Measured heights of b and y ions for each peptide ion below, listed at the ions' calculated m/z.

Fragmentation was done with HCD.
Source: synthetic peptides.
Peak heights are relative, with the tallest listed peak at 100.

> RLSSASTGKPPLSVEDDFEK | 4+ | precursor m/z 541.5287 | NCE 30
147.11	14	y1
276.16	10	y2
329.19	5	b10³⁺
357.22	5	b3
423.22	12	y3
428.24	9	b13³⁺
441.20	9	y7²⁺
444.26	32	b4
444.75	10	b9²⁺
493.27	49	b10²⁺
515.29	68	b5
538.25	13	y4
541.80	34	b11²⁺
598.34	51	b12²⁺
602.33	13	b6
638.31	42	y11²⁺
641.86	99	b13²⁺
653.28	46	y5
691.39	19	b14²⁺
703.37	7	b7
730.87	9	y13²⁺
760.39	7	b8
781.39	8	y14²⁺
782.32	100	y6
824.91	6	y15²⁺
881.39	18	y7
888.49	10	b9
968.42	25	y8
1178.56	4	y10
1275.61	15	y11

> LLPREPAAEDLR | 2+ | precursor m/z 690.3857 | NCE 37
175.12	17	y1
227.18	3	b2
288.20	100	y2
386.20	1	y7²⁺
403.23	4	y3
480.33	4	b4
577.30	8	y10²⁺
609.37	4	b5
674.35	1	y6
771.40	15	y7
900.44	5	y8
977.54	5	b9
1092.57	47	b10

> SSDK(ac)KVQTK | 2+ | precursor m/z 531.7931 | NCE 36
147.11	79	y1
175.07	43	b2
248.16	79	y2
376.22	36	y3
387.25	100	y6²⁺
444.76	43	y7²⁺
460.20	35	b4
475.29	79	y4
488.28	62	y8²⁺
603.38	68	y5
687.37	33	b6
773.49	39	y6
815.43	12	b7
888.51	47	y7
916.47	4	b8
975.55	3	y8

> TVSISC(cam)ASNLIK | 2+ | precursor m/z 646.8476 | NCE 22
147.11	12	y1
201.12	61	b2
260.20	6	y2
288.16	20	b3
373.28	2	y3
401.24	6	b4
446.73	6	y8²⁺
487.32	4	y4
488.27	6	b5
503.27	2	y9²⁺
546.79	38	y10²⁺
574.36	8	y5
596.32	3	y11²⁺
645.39	10	y6
648.30	1	b6
805.42	21	y7
892.46	73	y8
1005.54	16	y9
1033.50	4	b10
1092.57	100	y10
1146.58	4	b11

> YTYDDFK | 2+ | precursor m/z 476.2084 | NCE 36
147.11	39	y1
265.12	24	b2
294.18	100	y2
409.21	30	y3
524.24	30	y4
687.30	36	y5
788.35	25	y6

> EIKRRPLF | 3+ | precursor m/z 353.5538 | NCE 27
166.09	100	y1
279.17	3	y2
344.72	28	y5²⁺
376.22	3	y3
390.75	9	b6²⁺
408.76	73	y6²⁺
447.29	73	b7²⁺
465.31	27	y7²⁺
532.32	3	y4

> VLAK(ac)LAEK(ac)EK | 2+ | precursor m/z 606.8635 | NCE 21
147.11	15	y1
213.16	54	b2
276.16	8	y2
284.20	18	b3
446.26	14	y3
454.30	39	b4
465.27	14	y7²⁺
500.79	100	y8²⁺
557.33	31	y9²⁺
567.39	31	b5
575.30	26	y4
638.42	15	b6
646.34	72	y5
759.42	76	y6
767.47	7	b7
929.53	34	y7
937.57	7	b8
1000.57	93	y8
1066.61	14	b9
1113.65	3	y9

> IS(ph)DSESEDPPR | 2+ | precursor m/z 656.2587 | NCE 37
175.12	12	y1
272.17	3	y2
281.09	1	b2
369.22	100	y3
484.25	2	y4
613.29	2	y5
700.33	9	y6
829.37	3	y7
916.40	7	y8
1031.43	2	y9

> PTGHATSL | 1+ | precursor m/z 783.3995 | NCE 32
393.19	71	b4
464.23	100	b5
528.28	20	y5
565.27	30	b6
585.30	17	y6
652.30	28	b7
686.35	11	y7

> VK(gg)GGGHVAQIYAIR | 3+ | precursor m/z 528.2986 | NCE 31
175.12	11	y1
288.20	3	y2
325.67	71	b6²⁺
342.21	9	b2
359.24	10	y3
375.21	28	b7²⁺
410.72	18	b8²⁺
474.75	18	b9²⁺
513.28	5	b5
522.30	43	y4
531.30	3	b10²⁺
535.81	8	y9²⁺
564.32	3	y10²⁺
592.83	4	y11²⁺
612.83	12	b11²⁺
621.34	89	y12²⁺
635.39	35	y5
648.35	2	b12²⁺
650.34	47	b6
742.41	44	y13²⁺
749.41	3	b7
763.45	59	y6
820.44	5	b8
834.48	100	y7
933.55	22	y8
948.50	2	b9

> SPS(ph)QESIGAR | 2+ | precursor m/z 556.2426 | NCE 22
175.12	18	y1
185.09	58	b2
303.18	92	y3
352.09	8	b3
416.26	30	y4
480.15	12	b4
503.29	89	y5
512.73	100	y9²⁺
609.19	36	b5
632.34	58	y6
696.22	12	b6
760.39	34	y7
809.31	10	b7
927.39	48	y8
937.37	9	b9

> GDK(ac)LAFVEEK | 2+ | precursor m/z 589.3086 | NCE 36
147.11	15	y1
173.06	9	b2
276.16	32	y2
343.16	100	b3
405.20	26	y3
456.25	4	b4
503.28	2	y8²⁺
504.27	29	y4
527.28	2	b5
651.33	34	y5
722.37	80	y6
835.46	42	y7
1005.56	4	y8

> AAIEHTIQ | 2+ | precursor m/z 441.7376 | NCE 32
143.08	38	b2
147.08	100	y1
256.17	5	b3
260.16	6	y2
361.21	3	y3
370.70	4	y6²⁺
498.27	27	y4
522.27	14	b5
623.31	33	b6
627.31	21	y5
736.40	4	b7
740.39	30	y6
811.43	15	y7

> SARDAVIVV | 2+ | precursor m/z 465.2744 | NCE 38
118.09	15	y1
217.15	16	y2
315.18	3	b3
430.20	6	b4
501.24	20	b5
600.31	100	b6
713.39	67	b7
812.46	6	b8